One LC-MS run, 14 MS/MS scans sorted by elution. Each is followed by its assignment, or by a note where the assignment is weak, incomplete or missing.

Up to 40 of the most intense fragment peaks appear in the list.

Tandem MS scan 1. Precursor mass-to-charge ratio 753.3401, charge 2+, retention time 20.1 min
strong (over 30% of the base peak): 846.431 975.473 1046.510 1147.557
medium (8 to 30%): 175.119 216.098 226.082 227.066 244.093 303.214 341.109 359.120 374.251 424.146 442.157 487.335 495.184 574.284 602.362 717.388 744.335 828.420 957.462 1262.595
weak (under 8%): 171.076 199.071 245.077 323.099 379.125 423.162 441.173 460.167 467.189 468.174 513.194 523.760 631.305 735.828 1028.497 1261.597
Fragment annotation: 175.12 [y1 +R]; 303.21 [y2 +K]; 374.25 [y3 +A]; 487.34 [y4 +I]; 602.36 [y5 +D]; 717.39 [y6 +D]; 846.43 [y7 +E]; 975.47 [y8 +E]; 1046.51 [y9 +A]; 523.76 [y9(2+)]; 1147.56 [y10 +T]; 574.28 [y10(2+)]; 1261.60 [y11 +N]; 631.31 [y11(2+)]; 245.08 [b2 +EN(deam)]; 359.12 [b3 +N]; 460.17 [b4 +T]; 828.42 [y7-H2O]; 957.46 [y8-H2O]; 1028.50 [y9-H2O]; 227.07 [b2-H2O]; 341.11 [b3-H2O]; 442.16 [b4-H2O]; 513.19 [b5-H2O]; 744.34 [parent-H2O(2+)]; 216.10 [internal-NT]
Candidate: EN(deam)NTAEEDDIAKR
Posterior probability: 0.85
Runners-up: ENN(deam)TAEEDDIAKR [0.10]
The peaks do not settle the modification site.
Formula: C59H96N18O28
Matched intensity: 84%
Backbone bonds with an ion: 11 of 12

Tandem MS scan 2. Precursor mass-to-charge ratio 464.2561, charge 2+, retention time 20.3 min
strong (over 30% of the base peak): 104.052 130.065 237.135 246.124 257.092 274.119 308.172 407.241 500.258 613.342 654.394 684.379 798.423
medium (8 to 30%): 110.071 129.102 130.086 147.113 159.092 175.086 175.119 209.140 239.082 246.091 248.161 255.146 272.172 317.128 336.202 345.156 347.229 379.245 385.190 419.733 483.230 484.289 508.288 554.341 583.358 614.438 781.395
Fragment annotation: 147.11 [y1 +K]; 248.16 [y2 +T]; 347.23 [y3 +V]; 484.29 [y4 +H]; 583.36 [y5 +V]; 654.39 [y6 +A]; 274.12 [b2 +AW(ox)]; 345.16 [b3 +A]; 781.40 [b7]; 129.10 [y1-H2O]; 130.09 [y1-NH3]; 419.73 [y7-H2O(2+)]; 246.12 [a2]; 308.17 [internal-AVH]; 336.20 [internal-VHV]; 407.24 [internal-AVHV]; 110.07 [immonium H]; 159.09 [immonium W]
Candidate: AW(ox)AVHVTK
Posterior probability: 0.75

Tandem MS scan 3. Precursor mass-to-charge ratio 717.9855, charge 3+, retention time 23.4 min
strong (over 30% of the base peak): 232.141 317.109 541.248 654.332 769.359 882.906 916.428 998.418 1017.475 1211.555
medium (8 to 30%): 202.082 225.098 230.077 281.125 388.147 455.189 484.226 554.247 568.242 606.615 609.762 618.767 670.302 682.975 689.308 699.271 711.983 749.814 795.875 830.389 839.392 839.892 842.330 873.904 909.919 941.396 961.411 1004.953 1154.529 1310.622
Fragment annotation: 232.14 [y2 +GR]; 484.23 [y4 +HD]; 541.25 [y5 +G]; 654.33 [y6 +L]; 769.36 [y7 +D]; 916.43 [y8 +F]; 1017.48 [y9 +T]; 1154.53 [y10 +H]; 1211.56 [y11 +G]; 1310.62 [y12 +V]; 795.88 [y14(2+) +HE(me)]; 839.39 [y15(2+) +S]; 882.91 [y16(2+) +S]; 202.08 [b3 +SGG]; 317.11 [b4 +D]; 388.15 [b5 +A]; 699.27 [b8 +SSH]; 842.33 [b9 +E(me)]; 941.40 [b10 +V]; 998.42 [b11 +G]; 568.24 [b12(2+) +H]; 618.77 [b13(2+) +T]; 749.81 [b15(2+) +FD]; 830.39 [y15-H2O(2+)]; 873.90 [y16-H2O(2+)]; 909.92 [y17-NH3(2+)]; 609.76 [b13-H2O(2+)]; 711.98 [parent-H2O(3+)]; 225.10 [internal-SH]; 230.08 [internal-GGD]; 281.13 [internal-HE(me)]; 455.19 [internal-SSHE(me)]; 839.89 [y15(2+) M+1]
Candidate: SGGDASSHE(me)VGHTFDLGHDGR
Posterior probability: 0.90
Formula: C88H130N30O34
Matched intensity: 90%
Backbone bonds with an ion: 16 of 20

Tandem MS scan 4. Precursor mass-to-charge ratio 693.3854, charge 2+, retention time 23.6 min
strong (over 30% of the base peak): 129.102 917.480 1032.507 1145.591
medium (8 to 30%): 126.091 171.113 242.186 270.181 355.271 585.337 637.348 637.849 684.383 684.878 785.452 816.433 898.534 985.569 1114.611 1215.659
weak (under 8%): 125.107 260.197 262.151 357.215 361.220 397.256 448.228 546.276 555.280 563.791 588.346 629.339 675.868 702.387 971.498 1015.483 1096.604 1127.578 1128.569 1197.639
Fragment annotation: 260.20 [y2 +LK]; 397.26 [y3 +H]; 585.34 [y5 +ST]; 785.45 [y7 +TV]; 898.53 [y8 +L]; 985.57 [y9 +S]; 1114.61 [y10 +E]; 1215.66 [y11 +T]; 171.11 [b1 +(ac)-K]; 563.79 [b10(2+)]; 129.10 [y1-H2O]; 242.19 [y2-H2O]; 1096.60 [y10-H2O]; 1197.64 [y11-H2O]; 971.50 [b9-H2O]; 555.28 [b10-NH3(2+)]; 684.38 [parent-H2O(2+)]; 684.88 [parent-NH3(2+)]
Candidate: (ac)-KTESLTVSTHLK
Posterior probability: 0.90
Formula: C60H104N16O21
Matched intensity: 46%
Backbone bonds with an ion: 8 of 11

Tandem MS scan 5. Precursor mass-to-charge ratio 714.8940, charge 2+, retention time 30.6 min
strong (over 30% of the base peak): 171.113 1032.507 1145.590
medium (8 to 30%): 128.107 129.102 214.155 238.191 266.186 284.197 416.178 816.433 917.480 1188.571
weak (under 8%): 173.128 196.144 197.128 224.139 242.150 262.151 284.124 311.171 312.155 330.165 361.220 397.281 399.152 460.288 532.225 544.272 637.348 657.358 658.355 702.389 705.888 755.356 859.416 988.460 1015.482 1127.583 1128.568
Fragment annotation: 262.15 [y2 +SR]; 361.22 [y3 +V]; 460.29 [y4 +V]; 702.39 [y6 +NQ]; 816.43 [y7 +N]; 917.48 [y8 +T]; 1032.51 [y9 +D]; 1145.59 [y10 +I]; 637.35 [y11(2+) +K]; 284.20 [b2 +(ac)-IK]; 397.28 [b3 +I]; 1015.48 [y9-NH3]; 1127.58 [y10-H2O]; 1128.57 [y10-NH3]; 266.19 [b2-H2O]; 128.11 [a1]; 705.89 [parent-H2O(2+)]; 312.16 [internal-IDT-H2O]; 330.17 [internal-IDT]
Candidate: (ac)-IKIDTNNQVVSR
Posterior probability: 0.85
Formula: C60H105N19O21
Matched intensity: 58%
Backbone bonds with an ion: 9 of 11

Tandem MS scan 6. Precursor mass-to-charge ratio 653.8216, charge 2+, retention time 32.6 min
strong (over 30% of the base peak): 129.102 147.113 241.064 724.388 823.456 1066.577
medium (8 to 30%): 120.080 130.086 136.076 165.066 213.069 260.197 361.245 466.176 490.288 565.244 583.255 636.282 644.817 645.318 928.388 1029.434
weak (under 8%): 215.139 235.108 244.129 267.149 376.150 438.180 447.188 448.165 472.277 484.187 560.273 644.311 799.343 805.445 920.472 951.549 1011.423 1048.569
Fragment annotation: no ion series assigned
Candidate: unassigned

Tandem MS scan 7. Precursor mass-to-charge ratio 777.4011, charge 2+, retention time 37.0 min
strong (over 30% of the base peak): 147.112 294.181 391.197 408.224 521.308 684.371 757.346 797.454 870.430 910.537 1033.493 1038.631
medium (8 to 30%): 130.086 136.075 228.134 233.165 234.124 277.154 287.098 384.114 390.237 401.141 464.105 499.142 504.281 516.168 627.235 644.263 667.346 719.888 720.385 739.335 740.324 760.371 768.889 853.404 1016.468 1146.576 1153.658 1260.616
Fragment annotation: 147.11 [y1 +K]; 294.18 [y2 +F]; 408.22 [y3 +N]; 521.31 [y4 +L]; 684.37 [y5 +Y]; 797.45 [y6 +I]; 910.54 [y7 +L]; 1038.63 [y8 +K]; 1153.66 [y9 +D]; 719.89 [y12(2+) +GNN]; 287.10 [b3 +N(deam)GN]; 401.14 [b4 +N]; 516.17 [b5 +D]; 644.26 [b6 +K]; 757.35 [b7 +L]; 870.43 [b8 +I]; 1033.49 [b9 +Y]; 1146.58 [b10 +L]; 1260.62 [b11 +N]; 130.09 [y1-NH3]; 277.15 [y2-NH3]; 391.20 [y3-NH3]; 504.28 [y4-NH3]; 667.35 [y5-NH3]; 384.11 [b4-NH3]; 499.14 [b5-NH3]; 627.24 [b6-NH3]; 739.34 [b7-H2O]; 740.32 [b7-NH3]; 853.40 [b8-NH3]; 1016.47 [b9-NH3]; 768.89 [parent-NH3(2+)]; 228.13 [internal-LN]; 390.24 [internal-LIY]; 136.08 [immonium Y]; 720.39 [y12(2+) M+1]
Candidate: N(deam)GNNDKLIYLNFK
Posterior probability: 0.95
Formula: C70H108N18O22
Matched intensity: 95%
Backbone bonds with an ion: 11 of 12

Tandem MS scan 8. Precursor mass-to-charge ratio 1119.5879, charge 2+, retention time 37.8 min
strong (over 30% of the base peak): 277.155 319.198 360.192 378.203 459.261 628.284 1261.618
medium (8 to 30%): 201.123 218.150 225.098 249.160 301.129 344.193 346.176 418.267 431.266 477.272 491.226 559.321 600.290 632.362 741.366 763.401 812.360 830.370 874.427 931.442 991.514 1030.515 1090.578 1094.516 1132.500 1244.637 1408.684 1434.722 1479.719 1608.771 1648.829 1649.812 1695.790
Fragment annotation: 218.15 [y2 +AK]; 319.20 [y3 +T]; 418.27 [y4 +V]; 632.36 [y6 +DV]; 763.40 [y7 +M]; 991.51 [y9 +EV]; 1090.58 [y10 +V]; 1648.83 [y15]; 277.16 [b2 +LY]; 378.20 [b3 +T]; 477.27 [b4 +V]; 201.12 [y2-NH3]; 360.19 [b3-H2O]; 459.26 [b4-H2O]; 249.16 [a2]
Candidate: LYTVINNSN(deam)KVEVMDVVTAK
Posterior probability: 0.35
Runners-up: LYTVIN(deam)NSNKVEVMDVVTAK [0.30]; LYTVINN(deam)SNKVEVMDVVTAK [0.25]
The peaks do not settle the modification site.

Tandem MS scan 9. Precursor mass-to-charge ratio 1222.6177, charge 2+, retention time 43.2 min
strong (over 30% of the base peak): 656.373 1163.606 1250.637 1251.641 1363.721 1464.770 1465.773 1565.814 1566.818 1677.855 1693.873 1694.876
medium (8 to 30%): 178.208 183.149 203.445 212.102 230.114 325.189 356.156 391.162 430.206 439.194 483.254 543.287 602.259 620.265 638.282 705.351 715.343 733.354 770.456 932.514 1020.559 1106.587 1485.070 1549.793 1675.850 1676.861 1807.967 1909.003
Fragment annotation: 430.21 [y4]; 543.29 [y5 +L]; 656.37 [y6 +L]; 932.51 [y8 +YI]; 1106.59 [y10 +SS]; 1163.61 [y11 +G]; 1250.64 [y12 +S]; 1363.72 [y13 +L]; 1464.77 [y14 +T]; 1565.81 [y15 +T]; 1693.87 [y16 +Q]; 638.28 [b6]; 1675.85 [y16-H2O]; 1676.86 [y16-NH3]; 391.16 [b4-H2O]; 620.27 [b6-H2O]; 733.35 [b7-H2O]; 212.10 [internal-TQ-H2O]; 230.11 [internal-TQ]; 1251.64 [y12 M+1]; 1465.77 [y14 M+1]; 1566.82 [y15 M+1]; 1677.86 [y16-NH3 M+1]; 1694.88 [y16 M+1]
Candidate: YSGTQTIQTTLSGSSYILLD(-h2o)GTR
Posterior probability: 0.60
Runners-up: YSGTQTIQTTLSGSSYILLDGT(-h2o)R [0.30]
The peaks do not settle the modification site.

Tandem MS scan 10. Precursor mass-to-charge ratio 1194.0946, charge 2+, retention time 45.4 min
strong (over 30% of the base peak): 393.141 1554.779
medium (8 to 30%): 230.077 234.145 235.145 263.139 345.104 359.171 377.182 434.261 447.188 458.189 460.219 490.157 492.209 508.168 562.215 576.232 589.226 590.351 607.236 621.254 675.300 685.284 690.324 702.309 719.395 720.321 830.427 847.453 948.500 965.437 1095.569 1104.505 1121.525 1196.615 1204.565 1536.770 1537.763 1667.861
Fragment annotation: 234.15 [y2 +SK]; 434.26 [y4 +TV]; 590.35 [y6 +GV]; 719.40 [y7 +E]; 847.45 [y8 +Q]; 948.50 [y9 +T]; 1095.57 [y10 +F]; 1196.62 [y11 +T]; 1554.78 [y14 +PFN]; 1667.86 [y15 +L]; 458.19 [b4]; 621.25 [b5 +Y]; 720.32 [b6 +V]; 830.43 [y8-NH3]; 1536.77 [y14-H2O]; 1537.76 [y14-NH3]; 702.31 [b6-H2O]; 230.08 [internal-DN]; 235.15 [internal-YV-CO]; 263.14 [internal-YV]; 345.10 [internal-DNN(deam)]; 359.17 [internal-PFN]; 377.18 [internal-FTQ]; 393.14 [internal-NN(deam)Y]; 460.22 [internal-PFNT]; 492.21 [internal-NN(deam)YV]; 508.17 [internal-DNN(deam)Y]
Candidate: LDNN(deam)YVLPFNTFTQEGVTVSK
Posterior probability: 0.60
Runners-up: LDN(deam)NYVLPFNTFTQEGVTVSK [0.40]
The peaks do not settle the modification site.

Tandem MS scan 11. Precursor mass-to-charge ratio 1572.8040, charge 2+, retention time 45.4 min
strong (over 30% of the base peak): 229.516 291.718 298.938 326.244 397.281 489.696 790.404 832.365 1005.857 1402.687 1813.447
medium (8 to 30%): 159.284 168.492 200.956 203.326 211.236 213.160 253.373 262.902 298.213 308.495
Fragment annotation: 790.40 [y6]; 1402.69 [y12]; 213.16 [b2 +VL]; 326.24 [b3 +I]; 397.28 [b4 +A]; 298.21 [internal-LIA]
Candidate: VLIALPAC(cam)PSAAGSGYLTPTEGIN(deam)AMHYLR
Posterior probability: 0.55

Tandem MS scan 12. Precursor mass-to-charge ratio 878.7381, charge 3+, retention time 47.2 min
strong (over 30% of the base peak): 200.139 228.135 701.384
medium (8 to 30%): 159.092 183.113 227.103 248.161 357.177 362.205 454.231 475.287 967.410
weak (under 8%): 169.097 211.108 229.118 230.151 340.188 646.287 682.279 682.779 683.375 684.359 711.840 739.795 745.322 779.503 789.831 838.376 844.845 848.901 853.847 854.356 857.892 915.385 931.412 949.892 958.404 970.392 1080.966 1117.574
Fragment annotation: 248.16 [y2 +TK]; 362.21 [y3 +N]; 475.29 [y4 +L]; 701.38 [y6 +PE]; 228.14 [b2 +NI]; 357.18 [b3 +E]; 230.15 [y2-H2O]; 683.38 [y6-H2O]; 684.36 [y6-NH3]; 848.90 [y15-H2O(2+)]; 211.11 [b2-NH3]; 200.14 [a2]; 227.10 [internal-PE]; 229.12 [internal-EV]; 340.19 [internal-PEL]; 454.23 [internal-PELN]; 159.09 [immonium W]
Candidate: NIEVDYWYEGPISLTDPELNTK with a potassium ion in place of a proton (+37.956 Da) (unlocalised)
Posterior probability: 0.40

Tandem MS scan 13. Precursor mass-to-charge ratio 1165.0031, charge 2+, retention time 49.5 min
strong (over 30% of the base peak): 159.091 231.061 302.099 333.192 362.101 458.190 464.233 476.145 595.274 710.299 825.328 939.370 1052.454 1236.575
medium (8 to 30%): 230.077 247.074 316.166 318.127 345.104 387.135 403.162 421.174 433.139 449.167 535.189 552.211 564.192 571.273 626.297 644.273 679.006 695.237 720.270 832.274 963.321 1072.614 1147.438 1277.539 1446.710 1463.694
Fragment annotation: 333.19 [y2 +WK]; 464.23 [y3 +M]; 595.27 [y4 +M]; 710.30 [y5 +D]; 825.33 [y6 +D]; 939.37 [y7 +N]; 1052.45 [y8 +L]; 1236.58 [y10 +AL]; 1463.69 [y12 +NL]; 247.07 [b2 +MN(deam)]; 362.10 [b3 +D]; 433.14 [b4 +A]; 695.24 [b6 +FD]; 1277.54 [b12]; 316.17 [y2-NH3]; 963.32 [b9-NH3]; 1147.44 [b11-NH3]; 230.08 [internal-ND]; 231.06 [internal-N(deam)D]; 302.10 [internal-N(deam)DA]; 318.13 [internal-MW]; 345.10 [internal-NDD]; 449.17 [internal-MMW]; 458.19 [internal-LNDD]; 476.15 [internal-NDDM]; 564.19 [internal-DMMW]; 159.09 [immonium W]
Candidate: MN(deam)DAFDGNNLALLNDDMMWK
Posterior probability: 0.95
Formula: C99H149N25O34S3
Matched intensity: 82%
Backbone bonds with an ion: 13 of 19

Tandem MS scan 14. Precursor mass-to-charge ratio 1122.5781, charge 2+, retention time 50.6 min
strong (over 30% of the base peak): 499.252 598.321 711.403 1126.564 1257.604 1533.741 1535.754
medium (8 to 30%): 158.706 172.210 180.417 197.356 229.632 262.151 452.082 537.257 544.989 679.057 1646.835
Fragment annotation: 262.15 [y2 +SR]; 1126.56 [y10]; 1257.60 [y11 +M]; 1533.74 [y13 +YL]; 1646.84 [y14 +I]; 499.25 [b5]; 598.32 [b6 +V]; 711.40 [b7 +I]
Candidate: (ac)-ALGTNVIYLMPIFPHGTDSR
Posterior probability: 0.40

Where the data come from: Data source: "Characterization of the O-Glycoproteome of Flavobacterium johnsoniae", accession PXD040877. The sample was sourced from Flavobacterium johnsoniae UW101. Sample conditions: strain: UW101; extract: SDS-PAGE gel bands, trypsin digest. The proteins underwent trypsin digestion. Spectrometer: Orbitrap Fusion Lumos.